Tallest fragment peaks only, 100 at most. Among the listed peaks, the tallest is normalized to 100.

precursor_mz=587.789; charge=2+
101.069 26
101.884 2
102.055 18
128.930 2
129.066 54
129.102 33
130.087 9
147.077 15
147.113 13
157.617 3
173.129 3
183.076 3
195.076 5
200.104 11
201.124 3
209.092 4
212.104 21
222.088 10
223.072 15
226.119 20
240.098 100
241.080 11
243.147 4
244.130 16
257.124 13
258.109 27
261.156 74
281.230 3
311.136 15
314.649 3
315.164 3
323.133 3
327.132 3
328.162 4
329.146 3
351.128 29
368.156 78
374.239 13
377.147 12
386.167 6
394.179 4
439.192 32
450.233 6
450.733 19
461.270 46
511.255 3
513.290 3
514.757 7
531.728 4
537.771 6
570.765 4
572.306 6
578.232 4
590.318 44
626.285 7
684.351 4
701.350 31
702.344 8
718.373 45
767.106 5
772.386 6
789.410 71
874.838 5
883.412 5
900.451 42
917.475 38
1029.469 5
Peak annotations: 147.113 (y1 +K), 261.156 (y2 +N), 374.239 (y3 +I), 461.270 (y4 +S), 590.318 (y5 +E), 718.373 (y6 +Q), 789.410 (y7 +A), 917.475 (y8 +Q), 258.109 (b2 +EQ), 386.167 (b3 +Q), 129.102 (y1-18), 130.087 (y1-17), 243.147 (y2-18), 244.130 (y2-17), 572.306 (y5-18), 701.350 (y6-17), 772.386 (y7-17), 900.451 (y8-17), 450.233 (y8-18^2), 514.757 (y9-17^2), 240.098 (b2-18), 241.080 (b2-17), 368.156 (b3-18), 439.192 (b4-18), 102.055 (a1), 173.129 (internal SI-28), 200.104 (internal QA), 201.124 (internal SI), 257.124 (internal QQ), 311.136 (internal AQE-18), 315.164 (internal SIN), 328.162 (internal QQA), 329.146 (internal AQE)
Peptide call: EQQAQESINK (confident, 99%)
PTMs: none | Calculated mass: 1173.5626 Da | Bond coverage: 8 of 9 | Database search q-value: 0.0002 | Source protein: Accessory gland protein Acp36DE (Acp36DE, Q9V3R1) | Location: 737-746 | Taxon: Drosophila melanogaster | Observed mass: 1173.563 Da | Order taken from the database: E1-Q2

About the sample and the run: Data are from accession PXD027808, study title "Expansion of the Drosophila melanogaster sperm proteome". organism=Drosophila melanogaster. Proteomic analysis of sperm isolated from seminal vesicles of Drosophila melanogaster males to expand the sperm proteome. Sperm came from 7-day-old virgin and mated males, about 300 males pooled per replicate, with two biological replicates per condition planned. Sample conditions: strain: w1118; material: sperm from seminal vesicles; time: 7 days old; medium: cornmeal medium. The enzyme used for digestion was trypsin. Which instrument? Q Exactive.